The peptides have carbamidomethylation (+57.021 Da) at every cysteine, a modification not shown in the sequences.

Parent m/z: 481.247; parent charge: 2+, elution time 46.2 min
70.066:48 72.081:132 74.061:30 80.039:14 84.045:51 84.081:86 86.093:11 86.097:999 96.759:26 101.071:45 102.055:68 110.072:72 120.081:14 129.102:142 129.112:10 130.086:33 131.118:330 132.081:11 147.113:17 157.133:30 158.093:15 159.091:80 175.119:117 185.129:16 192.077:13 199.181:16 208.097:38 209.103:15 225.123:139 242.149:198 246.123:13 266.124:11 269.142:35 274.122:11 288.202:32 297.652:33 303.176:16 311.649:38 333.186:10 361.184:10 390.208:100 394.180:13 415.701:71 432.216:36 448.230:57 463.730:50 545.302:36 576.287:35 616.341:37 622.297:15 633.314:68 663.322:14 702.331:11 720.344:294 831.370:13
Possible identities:
1. LQSGQCLR [0.99]
Mods: only the fixed ones
Formula: C38H68N14O13S
Theoretical neutral mass: 960.4811 Da
Matched intensity: 56%
Protein match: WD40 repeat-containing protein SMU1 (TRIADDRAFT_52324, B3RHZ1)
Location: 293-300
Marked peaks:
* 84.045 = immonium Q-NH3
* 86.097 = immonium L/I
* 101.071 = immonium Q
* 129.112 = immonium R
* 158.093 = y1-NH3
* 175.119 = y1
* 225.123 = b2-NH3
* 242.149 = b2
* 274.122 = internal CL
* 288.202 = y2
* 415.701 = y7-H2O²⁺
* 448.230 = y3
* 576.287 = y4
* 633.314 = y5
* 702.331 = y6-H2O
* 720.344 = y6
* 831.370 = y7-NH3

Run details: Organism(s): Trichoplax sp. H2. Sample conditions: material: whole animals. Digestion enzyme: trypsin. Fragmentation by HCD; spectra measured on Q Exactive.